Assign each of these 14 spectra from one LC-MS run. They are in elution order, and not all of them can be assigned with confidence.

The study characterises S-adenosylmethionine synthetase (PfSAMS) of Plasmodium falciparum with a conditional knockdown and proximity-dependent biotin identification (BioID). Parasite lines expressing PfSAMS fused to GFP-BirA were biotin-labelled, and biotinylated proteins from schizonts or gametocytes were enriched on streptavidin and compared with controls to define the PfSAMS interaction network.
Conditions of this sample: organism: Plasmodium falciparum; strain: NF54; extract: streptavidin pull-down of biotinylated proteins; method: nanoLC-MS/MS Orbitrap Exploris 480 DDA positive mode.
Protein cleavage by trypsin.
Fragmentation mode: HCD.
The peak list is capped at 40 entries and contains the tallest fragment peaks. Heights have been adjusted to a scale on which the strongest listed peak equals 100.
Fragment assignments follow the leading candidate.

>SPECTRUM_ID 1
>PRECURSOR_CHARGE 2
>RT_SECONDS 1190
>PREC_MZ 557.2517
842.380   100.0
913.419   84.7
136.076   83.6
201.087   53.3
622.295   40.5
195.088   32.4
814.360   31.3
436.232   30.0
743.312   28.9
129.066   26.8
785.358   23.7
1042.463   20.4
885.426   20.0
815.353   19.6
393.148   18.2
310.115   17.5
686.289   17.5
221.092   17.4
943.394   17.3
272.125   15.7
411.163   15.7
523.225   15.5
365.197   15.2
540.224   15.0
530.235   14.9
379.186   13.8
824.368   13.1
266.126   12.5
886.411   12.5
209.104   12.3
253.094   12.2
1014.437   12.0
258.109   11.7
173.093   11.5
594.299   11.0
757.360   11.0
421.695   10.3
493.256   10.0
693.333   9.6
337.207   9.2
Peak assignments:
* 136.076 = imm Y
* 173.093 = a2
* 201.087 = b2
* 693.333 = y5
* 913.419 = y7
Likeliest peptide: EAYGEEKC[+57.0215]K
Confidence in the match: 0.40
Could also be: -

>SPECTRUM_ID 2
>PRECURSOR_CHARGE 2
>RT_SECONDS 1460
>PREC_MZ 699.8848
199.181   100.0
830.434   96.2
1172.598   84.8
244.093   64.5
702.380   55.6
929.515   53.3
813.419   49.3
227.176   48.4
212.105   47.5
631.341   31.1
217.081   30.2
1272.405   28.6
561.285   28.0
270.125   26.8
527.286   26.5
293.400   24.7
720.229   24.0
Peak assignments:
* 199.181 = a2
* 227.176 = b2
* 244.093 = int DQ
* 631.341 = y5
* 702.380 = y6
* 813.419 = y7-NH3
* 830.434 = y7
* 929.515 = y8
* 1172.598 = y10
Likeliest peptide: LLDQVQANQLEK
Confidence in the match: 0.90
Could also be: -
Elemental formula: C60H103N17O21
Residues whose order the peaks leave open: D3-Q4, N8-K12

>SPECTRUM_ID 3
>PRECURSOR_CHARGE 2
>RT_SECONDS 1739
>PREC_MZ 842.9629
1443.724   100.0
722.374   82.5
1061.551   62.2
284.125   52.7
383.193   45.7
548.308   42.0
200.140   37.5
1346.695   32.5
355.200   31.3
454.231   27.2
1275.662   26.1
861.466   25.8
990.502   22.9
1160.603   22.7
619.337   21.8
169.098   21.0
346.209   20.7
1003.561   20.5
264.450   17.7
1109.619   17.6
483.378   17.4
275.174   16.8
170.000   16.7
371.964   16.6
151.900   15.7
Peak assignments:
* 169.098 = int PA
* 275.174 = y2
* 284.125 = int PAD
* 346.209 = y3
* 383.193 = int PADV
* 454.231 = int PADVA
* 548.308 = y5
* 619.337 = y6
* 722.374 = y14 2+
* 861.466 = y8
* 990.502 = y9
* 1061.551 = y10
* 1160.603 = y11
* 1275.662 = y12
* 1346.695 = y13
* 1443.724 = y14
Likeliest peptide: KLPADVAEELATTAQK
Confidence in the match: 0.99
Could also be: -
Elemental formula: C73H125N19O26
Residues whose order the peaks leave open: K1-L2, E9-L10, Q15-K16

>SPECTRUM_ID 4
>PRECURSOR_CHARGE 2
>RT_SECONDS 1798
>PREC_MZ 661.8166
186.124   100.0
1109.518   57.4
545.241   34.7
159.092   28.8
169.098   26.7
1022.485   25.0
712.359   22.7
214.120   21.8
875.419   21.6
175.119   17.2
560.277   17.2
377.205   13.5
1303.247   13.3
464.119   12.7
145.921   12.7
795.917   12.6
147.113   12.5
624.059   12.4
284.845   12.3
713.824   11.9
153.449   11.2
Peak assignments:
* 147.113 = y1
* 186.124 = a2
* 214.120 = b2
* 377.205 = y3
* 545.241 = int FYSF
* 712.359 = y6
* 875.419 = y7
* 1022.485 = y8
* 1109.518 = y9
Likeliest peptide: NVSFYSFTTEK
Confidence in the match: 0.99
Could also be: -
Elemental formula: C61H87N13O20
Residues whose order the peaks leave open: N1-V2, S6-T8, T9-E10

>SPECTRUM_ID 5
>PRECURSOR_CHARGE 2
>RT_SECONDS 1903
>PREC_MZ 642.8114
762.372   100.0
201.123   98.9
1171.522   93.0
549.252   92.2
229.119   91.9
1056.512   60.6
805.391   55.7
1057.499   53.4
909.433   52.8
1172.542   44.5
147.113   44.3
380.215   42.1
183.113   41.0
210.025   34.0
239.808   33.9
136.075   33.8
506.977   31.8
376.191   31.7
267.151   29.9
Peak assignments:
* 147.113 = y1
* 201.123 = a2
* 229.119 = b2
* 376.191 = b3
* 549.252 = y5
* 762.372 = y7
* 805.391 = b7-H2O
* 909.433 = y8
* 1056.512 = y9
* 1171.522 = y10
Likeliest peptide: IDFFNVSEEGK
Confidence in the match: 0.99
Could also be: -
Elemental formula: C58H85N13O20
Residues whose order the peaks leave open: N5-V6, S7-G10

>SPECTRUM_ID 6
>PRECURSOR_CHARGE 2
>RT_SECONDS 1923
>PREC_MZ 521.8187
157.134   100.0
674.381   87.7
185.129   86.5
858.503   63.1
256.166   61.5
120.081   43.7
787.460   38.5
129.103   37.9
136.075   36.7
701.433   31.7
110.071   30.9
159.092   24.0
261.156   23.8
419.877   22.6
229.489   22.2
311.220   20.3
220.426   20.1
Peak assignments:
* 157.134 = a2
* 185.129 = b2
* 256.166 = b3
* 674.381 = y6
* 787.460 = y7
* 858.503 = y8
Likeliest peptide: ALALGIESIR
Confidence in the match: 0.90
Could also be: -
Elemental formula: C46H83N13O14
Residues whose order the peaks leave open: A1-L2, G5-R10

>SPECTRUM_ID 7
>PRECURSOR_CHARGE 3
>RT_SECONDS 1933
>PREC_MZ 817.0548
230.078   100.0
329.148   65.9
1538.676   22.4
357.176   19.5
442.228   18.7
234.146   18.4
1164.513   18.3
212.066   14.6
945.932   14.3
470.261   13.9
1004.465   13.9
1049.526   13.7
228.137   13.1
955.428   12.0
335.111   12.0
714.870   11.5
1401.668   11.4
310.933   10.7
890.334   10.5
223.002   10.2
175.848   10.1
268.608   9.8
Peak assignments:
* 212.066 = b2-H2O
* 228.137 = int VQ
* 230.078 = b2
* 234.146 = y2
* 329.148 = b3
* 357.176 = int VQE
* 442.228 = b4
* 470.261 = int IVQE
* 945.932 = y16-H2O 2+
* 1004.465 = y17 2+
* 1049.526 = y9
* 1538.676 = y13
Likeliest peptide: DNVIVQEIMNEDVNEKDTESK
Confidence in the match: 0.90
Could also be: -
Elemental formula: C100H165N27O42S
Residues whose order the peaks leave open: D1-N2, V5-I8, M9-D12, V13-E19, S20-K21

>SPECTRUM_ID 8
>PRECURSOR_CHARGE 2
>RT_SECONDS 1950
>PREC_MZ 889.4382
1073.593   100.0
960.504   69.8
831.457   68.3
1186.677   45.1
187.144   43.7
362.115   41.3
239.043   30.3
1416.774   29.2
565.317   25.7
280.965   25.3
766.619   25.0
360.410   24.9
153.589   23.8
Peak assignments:
* 362.115 = b3
* 831.457 = y7
* 960.504 = y8
* 1073.593 = y9
* 1186.677 = y10
* 1416.774 = y12
Likeliest peptide: NSC[+57.0215]ETLLESEQNLLK
Confidence in the match: 0.90
Could also be: -
Elemental formula: C73H124N20O29S
Residues whose order the peaks leave open: N1-C3, E4-T5, S9-K15

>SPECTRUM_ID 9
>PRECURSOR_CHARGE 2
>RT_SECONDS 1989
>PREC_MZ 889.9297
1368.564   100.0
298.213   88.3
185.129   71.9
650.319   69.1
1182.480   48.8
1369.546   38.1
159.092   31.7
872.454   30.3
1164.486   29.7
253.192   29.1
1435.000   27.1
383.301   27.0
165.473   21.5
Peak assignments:
* 159.092 = imm W
* 185.129 = b2
* 298.213 = b3
* 650.319 = y5
* 1164.486 = y9-H2O
* 1182.480 = y9
* 1368.564 = y10
Likeliest peptide: IALIWEQDC[+57.0215]PDQYK
Confidence in the match: 0.90
Could also be: -
Elemental formula: C80H119N19O25S
Residues whose order the peaks leave open: I1-A2, E6-C9, P10-K14

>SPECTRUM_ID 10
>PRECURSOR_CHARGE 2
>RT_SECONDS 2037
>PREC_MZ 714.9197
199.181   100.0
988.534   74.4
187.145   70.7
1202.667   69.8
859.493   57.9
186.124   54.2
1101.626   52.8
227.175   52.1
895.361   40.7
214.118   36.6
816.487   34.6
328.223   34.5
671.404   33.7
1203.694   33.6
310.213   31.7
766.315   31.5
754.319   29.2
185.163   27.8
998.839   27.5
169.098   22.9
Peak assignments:
* 199.181 = a2
* 227.175 = b2
* 310.213 = b3-H2O
* 328.223 = b3
* 671.404 = y6
* 859.493 = y8
* 988.534 = y9
* 1101.626 = y10
* 1202.667 = y11
Likeliest peptide: IITLESTPLNSIK
Confidence in the match: 0.90
Could also be: -
Elemental formula: C64H113N15O21
Residues whose order the peaks leave open: S6-T7, P8-K13

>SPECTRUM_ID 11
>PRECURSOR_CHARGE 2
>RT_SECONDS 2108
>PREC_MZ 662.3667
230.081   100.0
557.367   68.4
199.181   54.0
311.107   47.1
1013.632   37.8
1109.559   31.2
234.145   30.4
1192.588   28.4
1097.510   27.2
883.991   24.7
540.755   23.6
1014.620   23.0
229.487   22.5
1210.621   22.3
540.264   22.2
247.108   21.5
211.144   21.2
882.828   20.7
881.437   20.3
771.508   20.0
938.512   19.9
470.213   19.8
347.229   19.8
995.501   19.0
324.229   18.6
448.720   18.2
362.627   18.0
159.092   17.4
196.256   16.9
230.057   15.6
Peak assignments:
* 234.145 = y2
* 247.108 = b2-CH4SO
* 311.107 = b2
* 324.229 = int IPI
* 347.229 = y3
* 557.367 = y5
* 771.508 = y7
* 1013.632 = y9
Likeliest peptide: YM[+15.9949]IETIPILSK
Confidence in the match: 0.99
Could also be: -
Elemental formula: C61H102N12O18S
Residues whose order the peaks leave open: Y1-M2, I3-E4, T5-I6, P7-I8, S10-K11

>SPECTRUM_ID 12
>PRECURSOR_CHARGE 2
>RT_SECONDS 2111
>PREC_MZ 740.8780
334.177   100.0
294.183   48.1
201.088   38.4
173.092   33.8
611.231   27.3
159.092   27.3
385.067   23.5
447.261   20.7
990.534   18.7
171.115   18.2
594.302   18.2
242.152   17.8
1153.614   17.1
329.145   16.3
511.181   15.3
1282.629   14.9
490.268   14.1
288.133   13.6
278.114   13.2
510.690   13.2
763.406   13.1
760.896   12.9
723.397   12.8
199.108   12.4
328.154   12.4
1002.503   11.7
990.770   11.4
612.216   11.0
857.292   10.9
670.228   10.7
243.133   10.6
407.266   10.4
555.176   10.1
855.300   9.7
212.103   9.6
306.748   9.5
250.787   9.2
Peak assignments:
* 171.115 = a2
* 199.108 = b2
* 328.154 = b3
* 763.406 = y6
* 990.534 = y8
* 1153.614 = y9
* 1282.629 = y10
Likeliest peptide: TPEYNLFQEALR
Confidence in the match: 0.90
Could also be: -
Elemental formula: C67H101N17O21
Residues whose order the peaks leave open: T1-P2, N5-L6, F7-R12

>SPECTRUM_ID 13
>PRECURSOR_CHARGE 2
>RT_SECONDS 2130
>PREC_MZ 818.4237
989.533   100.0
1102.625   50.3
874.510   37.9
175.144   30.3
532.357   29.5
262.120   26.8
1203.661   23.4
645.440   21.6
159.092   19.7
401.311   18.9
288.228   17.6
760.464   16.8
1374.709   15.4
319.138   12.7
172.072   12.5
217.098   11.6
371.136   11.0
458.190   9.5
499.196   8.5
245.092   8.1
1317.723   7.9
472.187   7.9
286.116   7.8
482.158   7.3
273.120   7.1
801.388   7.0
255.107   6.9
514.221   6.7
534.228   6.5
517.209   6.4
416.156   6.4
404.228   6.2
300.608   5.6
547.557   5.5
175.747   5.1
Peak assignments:
* 172.072 = b2
* 319.138 = b3
* 989.533 = y8
* 1317.723 = y11
* 1374.709 = b12
Likeliest peptide: GNFLQSC[+57.0215]VQLRASR
Confidence in the match: 0.90
Could also be: -
Elemental formula: C68H114N24O21S
Residues whose order the peaks leave open: G1-N2, L4-S6, C7-A12, S13-R14

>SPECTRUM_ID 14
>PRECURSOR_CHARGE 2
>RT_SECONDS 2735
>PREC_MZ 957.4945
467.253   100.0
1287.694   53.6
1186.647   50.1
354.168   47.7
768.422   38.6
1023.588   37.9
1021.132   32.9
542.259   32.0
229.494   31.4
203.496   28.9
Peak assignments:
* 354.168 = b3
* 467.253 = b4
* 542.259 = y4
* 768.422 = y6
* 1023.588 = y9
* 1186.647 = y10
* 1287.694 = y11
Likeliest peptide: [-17.0265]-QELLC[+57.0215]TYAALILHEEK
Confidence in the match: 0.90
Could also be: -
Elemental formula: C86H136N20O27S
Residues whose order the peaks leave open: Q1-L3, A8-L10, H13-K16